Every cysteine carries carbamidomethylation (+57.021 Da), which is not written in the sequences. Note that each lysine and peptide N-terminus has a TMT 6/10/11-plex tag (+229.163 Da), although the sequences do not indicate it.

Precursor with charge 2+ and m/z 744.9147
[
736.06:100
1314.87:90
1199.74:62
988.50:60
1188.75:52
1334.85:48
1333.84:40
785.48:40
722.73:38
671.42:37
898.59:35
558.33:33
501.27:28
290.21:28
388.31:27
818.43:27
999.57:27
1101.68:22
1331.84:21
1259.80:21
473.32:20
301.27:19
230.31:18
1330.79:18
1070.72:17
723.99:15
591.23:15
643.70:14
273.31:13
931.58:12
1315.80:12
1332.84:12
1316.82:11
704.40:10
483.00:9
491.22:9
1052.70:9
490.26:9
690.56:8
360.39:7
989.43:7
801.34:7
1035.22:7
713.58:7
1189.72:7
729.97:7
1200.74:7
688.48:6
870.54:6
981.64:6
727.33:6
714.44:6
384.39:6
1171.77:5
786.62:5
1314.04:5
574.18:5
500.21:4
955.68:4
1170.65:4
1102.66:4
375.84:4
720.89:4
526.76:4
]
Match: ASLGINLTAEDR (0.99)
PTMs: only the fixed ones
Elemental formula: C60[13C]4H110N17[15N]O22
Monoisotopic mass: 1487.8147 Da
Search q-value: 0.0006
Measured neutral mass: 1487.815 Da
Cleavage: one end was not made by the enzyme
Labelled peaks: {"273.31": "a1", "290.21": "y2", "301.27": "b1", "360.39": "a2", "388.31": "b2", "473.32": "a3 or y4-NH3", "490.26": "y4", "501.27": "b3", "558.33": "b4", "591.23": "y5", "671.42": "b5", "704.40": "y6", "736.06": "precursor-H2O^2+", "785.48": "b6", "786.62": "b6 iso1", "801.34": "y7-NH3", "818.43": "y7", "870.54": "a7", "898.59": "b7", "931.58": "y8", "981.64": "b8-H2O", "988.50": "y9", "989.43": "y9 iso1", "999.57": "b8", "1052.70": "b9-H2O", "1070.72": "b9", "1101.68": "y10", "1102.66": "y10 iso1", "1170.65": "y11-H2O", "1188.75": "y11", "1189.72": "y11 iso1", "1199.74": "b10", "1200.74": "b10 iso1", "1314.87": "b11", "1315.80": "b11 iso1"}

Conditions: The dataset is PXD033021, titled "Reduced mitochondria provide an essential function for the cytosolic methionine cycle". Sample source (organism): Paratrimastix pyriformis. Conditions of this sample: material: cells; tmt channels: differential centrifugation subcellular fractions (LOPIT). The digesting enzyme was trypsin. The instrument in this experiment was Orbitrap Fusion; ions were fragmented by CID. Expect fragment mass errors of up to 0.5 m/z.